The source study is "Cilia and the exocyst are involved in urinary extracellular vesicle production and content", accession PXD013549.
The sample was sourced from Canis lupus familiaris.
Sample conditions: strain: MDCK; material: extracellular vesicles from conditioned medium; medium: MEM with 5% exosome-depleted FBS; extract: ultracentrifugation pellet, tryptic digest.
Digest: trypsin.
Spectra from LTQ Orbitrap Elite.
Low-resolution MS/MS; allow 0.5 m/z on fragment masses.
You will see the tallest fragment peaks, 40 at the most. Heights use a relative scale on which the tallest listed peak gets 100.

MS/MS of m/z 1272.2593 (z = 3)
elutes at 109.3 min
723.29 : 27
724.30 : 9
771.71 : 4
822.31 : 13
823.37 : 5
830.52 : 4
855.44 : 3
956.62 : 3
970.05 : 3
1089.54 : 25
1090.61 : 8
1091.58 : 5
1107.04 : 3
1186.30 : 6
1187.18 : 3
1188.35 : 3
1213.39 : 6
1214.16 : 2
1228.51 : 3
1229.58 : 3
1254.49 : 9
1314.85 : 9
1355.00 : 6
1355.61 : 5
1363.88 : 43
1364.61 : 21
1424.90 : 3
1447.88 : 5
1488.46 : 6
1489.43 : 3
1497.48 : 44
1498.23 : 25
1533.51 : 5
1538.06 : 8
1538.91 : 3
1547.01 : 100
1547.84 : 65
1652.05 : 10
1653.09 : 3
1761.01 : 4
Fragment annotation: y6 (723.29); y6 isotope (724.30); y7 (822.31); y7 isotope (823.37); b17++ (855.44); y10 (1089.54); y10 isotope (1090.61); y25-H2O++ (1314.85); b26++ (1363.88); b28++ (1447.88); b29++ (1497.48); b30++ (1547.01); b32++ (1652.05)
Peptide call: RSDGKPEQTAVEDAGPAEVNEEDSDVPAVVPLSEYD (prob. 90%)
Modifications: none
Elemental formula: C160H248N42O66
Monoisotopic mass: 3813.7341 Da
Matched intensity: 59%
Cleavages seen: 6 of 35
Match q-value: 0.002
Precursor neutral mass: 3813.756 Da
Stretches of unproven order: R1-A17, E18-V26, P27-A28, P31-L32, S33-D36